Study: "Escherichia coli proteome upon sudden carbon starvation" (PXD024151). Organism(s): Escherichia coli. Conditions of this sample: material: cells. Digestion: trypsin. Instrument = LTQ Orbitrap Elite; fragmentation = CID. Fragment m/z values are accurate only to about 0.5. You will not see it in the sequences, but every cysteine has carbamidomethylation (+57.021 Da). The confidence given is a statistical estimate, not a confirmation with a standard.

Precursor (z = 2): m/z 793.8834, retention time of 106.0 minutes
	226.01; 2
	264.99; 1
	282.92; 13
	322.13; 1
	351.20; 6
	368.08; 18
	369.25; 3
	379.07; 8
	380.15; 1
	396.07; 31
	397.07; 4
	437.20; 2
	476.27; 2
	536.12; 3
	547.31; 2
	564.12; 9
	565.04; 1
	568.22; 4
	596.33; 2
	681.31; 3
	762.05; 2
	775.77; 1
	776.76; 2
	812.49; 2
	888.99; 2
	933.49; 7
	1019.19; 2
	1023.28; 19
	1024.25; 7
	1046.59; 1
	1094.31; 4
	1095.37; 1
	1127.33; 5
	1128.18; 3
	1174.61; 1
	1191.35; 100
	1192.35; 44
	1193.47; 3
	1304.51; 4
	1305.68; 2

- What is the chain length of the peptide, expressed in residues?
  14 residues.

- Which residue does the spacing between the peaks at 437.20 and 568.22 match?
  With a residue mass of 131.04, methionine (M) matches the gap of 131.02.

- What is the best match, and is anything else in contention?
  * GPQLPAPNMLMM[+15.9949]DR, probability 0.85
* GPQLPAPNMLM[+15.9949]MDR, probability 0.15
The peaks do not settle the modification site.

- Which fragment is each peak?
  264.99 = b3-H2O+ | 282.92 = b3+ | 368.08 = a4+ | 379.07 = b4-NH3+ | 380.15 = b4-NH3+ isotope | 396.07 = b4+ | 397.07 = b4+ isotope | 437.20 = y3+ | 536.12 = a6+ | 564.12 = b6+ | 565.04 = b6+ isotope | 568.22 = y4+ | 596.33 = y10++ | 681.31 = y5+ | 1023.28 = y8+ | 1024.25 = y8+ isotope | 1094.31 = y9+ | 1095.37 = y9+ isotope | 1191.35 = y10+ | 1192.35 = y10+ isotope | 1304.51 = y11+ | 1305.68 = y11+ isotope

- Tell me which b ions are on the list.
  b3, b4 and b6.

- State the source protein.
  3-hydroxydecanoyl-[acyl-carrier-protein] dehydratase (fabA, P0A6Q4), residues 26 to 39.

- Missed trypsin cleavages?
  Zero.

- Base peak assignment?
  m/z 1191.35 is identified as y10+, representing the last 10 residues (PAPNMLMMDR), charge 1+.